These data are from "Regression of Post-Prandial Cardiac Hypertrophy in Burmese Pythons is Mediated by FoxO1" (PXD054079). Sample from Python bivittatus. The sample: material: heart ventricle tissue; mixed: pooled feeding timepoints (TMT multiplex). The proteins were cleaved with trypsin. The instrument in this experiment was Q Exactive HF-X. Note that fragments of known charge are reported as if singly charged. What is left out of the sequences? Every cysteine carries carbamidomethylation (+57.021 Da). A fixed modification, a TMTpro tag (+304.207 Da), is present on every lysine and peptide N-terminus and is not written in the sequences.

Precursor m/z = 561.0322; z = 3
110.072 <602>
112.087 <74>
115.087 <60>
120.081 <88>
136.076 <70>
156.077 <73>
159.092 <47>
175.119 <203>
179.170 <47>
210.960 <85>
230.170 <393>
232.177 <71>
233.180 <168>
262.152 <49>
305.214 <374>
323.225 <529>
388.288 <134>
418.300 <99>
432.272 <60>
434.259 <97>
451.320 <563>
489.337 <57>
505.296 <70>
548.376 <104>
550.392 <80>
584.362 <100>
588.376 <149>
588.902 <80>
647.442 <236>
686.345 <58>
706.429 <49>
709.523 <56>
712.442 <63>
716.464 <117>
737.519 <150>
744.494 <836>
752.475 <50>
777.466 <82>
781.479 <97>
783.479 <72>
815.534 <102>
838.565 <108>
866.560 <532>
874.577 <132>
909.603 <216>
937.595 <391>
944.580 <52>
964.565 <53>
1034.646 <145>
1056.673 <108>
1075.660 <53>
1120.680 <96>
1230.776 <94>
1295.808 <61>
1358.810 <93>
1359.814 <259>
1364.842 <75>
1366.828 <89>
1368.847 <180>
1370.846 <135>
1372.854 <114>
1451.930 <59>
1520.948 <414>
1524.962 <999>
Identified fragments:
451.320  y1 +K
550.392  y2 +V
647.442  y3 +P
744.494  y4 +P
815.534  y5 +A
944.580  y6 +E
737.519  b1 +K
866.560  b2 +E
937.595  b3 +A
1034.646  b4 +P
1230.776  b6 +PV
709.523  a1
838.565  a2
909.603  a3
305.214  whole tag
Peptide call: KEAPPVK
Match confidence: secure
Modifications: only the fixed ones; Calculated monoisotopic mass: 1680.0756 Da; Explained intensity: 36%; Order not shown by the fragments: none